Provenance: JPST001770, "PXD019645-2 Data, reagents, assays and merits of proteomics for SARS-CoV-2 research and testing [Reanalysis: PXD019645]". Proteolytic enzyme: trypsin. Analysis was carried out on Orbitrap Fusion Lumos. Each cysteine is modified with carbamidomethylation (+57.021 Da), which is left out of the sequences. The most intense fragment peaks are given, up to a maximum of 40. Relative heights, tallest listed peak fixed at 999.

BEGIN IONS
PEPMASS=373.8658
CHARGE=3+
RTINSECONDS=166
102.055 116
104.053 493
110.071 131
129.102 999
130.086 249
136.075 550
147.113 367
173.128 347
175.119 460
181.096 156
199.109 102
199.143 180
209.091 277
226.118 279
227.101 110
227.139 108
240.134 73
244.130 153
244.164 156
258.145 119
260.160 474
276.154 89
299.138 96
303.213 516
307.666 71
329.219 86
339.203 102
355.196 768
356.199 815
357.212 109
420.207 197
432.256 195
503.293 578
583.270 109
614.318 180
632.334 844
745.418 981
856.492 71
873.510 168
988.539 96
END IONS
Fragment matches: 175.119 [y1 +R], 303.213 [y2 +K], 432.256 [y3 +E], 503.293 [y4 +A], 632.334 [y5 +E], 745.418 [y6 +L], 873.510 [y7 +K], 988.539 [y8 +D], 614.318 [y5-H2O], 307.666 [y5-H2O++], 856.492 [y7-NH3], 357.212 [DKL internal], 102.055 [imm. E], 104.053 [imm. M]
Interpretation: MDKLEAEKR
Confidence: almost certain, 99%
Mods: none
Calculated mass: 1118.5754 Da
Precursor error: +0.2 ppm
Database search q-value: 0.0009
Observed mass: 1118.576 Da
Order taken from the database: none